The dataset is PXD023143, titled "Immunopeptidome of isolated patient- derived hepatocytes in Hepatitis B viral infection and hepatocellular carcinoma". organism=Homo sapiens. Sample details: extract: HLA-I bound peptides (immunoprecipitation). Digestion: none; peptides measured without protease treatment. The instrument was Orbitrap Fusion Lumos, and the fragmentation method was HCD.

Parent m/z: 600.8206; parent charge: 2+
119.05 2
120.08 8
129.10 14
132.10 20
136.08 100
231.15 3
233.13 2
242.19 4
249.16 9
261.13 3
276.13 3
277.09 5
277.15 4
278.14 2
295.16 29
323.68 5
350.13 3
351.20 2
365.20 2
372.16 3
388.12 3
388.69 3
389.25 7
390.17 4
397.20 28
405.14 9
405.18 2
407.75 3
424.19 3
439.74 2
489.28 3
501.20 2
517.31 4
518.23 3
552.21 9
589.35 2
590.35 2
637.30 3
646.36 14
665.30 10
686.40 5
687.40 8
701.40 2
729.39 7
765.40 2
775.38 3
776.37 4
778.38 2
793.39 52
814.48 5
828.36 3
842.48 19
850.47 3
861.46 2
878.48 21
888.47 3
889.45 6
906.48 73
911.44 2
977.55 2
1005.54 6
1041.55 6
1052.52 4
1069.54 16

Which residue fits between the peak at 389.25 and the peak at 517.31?
Between the peaks lies a gap of 128.06, matching glutamine (Q), for which the residue mass is 128.06.

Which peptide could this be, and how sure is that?
#1 KIFQEM(+15.99)LYI (almost certain, 99%)

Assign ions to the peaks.
- 120.08: immonium F
- 132.10: y1
- 136.08: immonium Y
- 233.13: int M(+15.99)L-28
- 242.19: b2
- 261.13: int M(+15.99)L
- 276.13: int FQ
- 277.09: int EM(+15.99)
- 277.15: y2-18
- 295.16: y2
- 323.68: b5^2
- 372.16: int EM(+15.99)L-18
- 388.69: b6-17^2
- 389.25: b3
- 390.17: int EM(+15.99)L
- 397.20: b6^2
- 405.14: int QEM(+15.99)
- 405.18: int FQE
- 424.19: int M(+15.99)LY
- 517.31: b4
- 518.23: int QEM(+15.99)L
- 552.21: int FQEM(+15.99)
- 646.36: b5
- 729.39: b6-64
- 765.40: a6
- 775.38: b6-18
- 776.37: b6-17
- 793.39: b6
- 842.48: b7-64
- 878.48: a7
- 888.47: b7-18
- 889.45: b7-17
- 906.48: b7
- 1005.54: b8-64
- 1041.55: a8
- 1052.52: b8-17
- 1069.54: b8

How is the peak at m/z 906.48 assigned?
Assignment for m/z 906.48: b7, i.e. the first 7 residues (KIFQEML), charge 1+.